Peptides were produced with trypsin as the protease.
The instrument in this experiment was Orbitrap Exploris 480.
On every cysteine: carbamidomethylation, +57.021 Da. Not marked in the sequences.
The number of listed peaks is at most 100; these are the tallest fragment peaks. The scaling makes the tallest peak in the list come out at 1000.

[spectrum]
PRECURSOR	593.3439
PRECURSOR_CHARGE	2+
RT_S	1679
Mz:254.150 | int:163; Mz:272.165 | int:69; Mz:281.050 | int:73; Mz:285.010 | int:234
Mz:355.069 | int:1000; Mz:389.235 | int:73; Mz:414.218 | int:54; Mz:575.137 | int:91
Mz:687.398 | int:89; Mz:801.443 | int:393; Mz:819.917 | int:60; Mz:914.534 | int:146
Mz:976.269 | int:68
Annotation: y3 (389.24); y7 (687.40); y8 (801.44); y9 (914.53); b3 (272.17); b3-H2O (254.15)
Possible identities:
#1 ASLINAGGIIEK (prob. 0.90)
Molecular formula: C52H92N14O17
Precursor mass error: -2.7 ppm
Share of listed intensity explained: 37%
Backbone bonds with an ion: 4 of 11
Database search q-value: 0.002
Precursor neutral mass: 1184.673 Da
Order taken from the database: A1-L3, A6-I9, I10-K12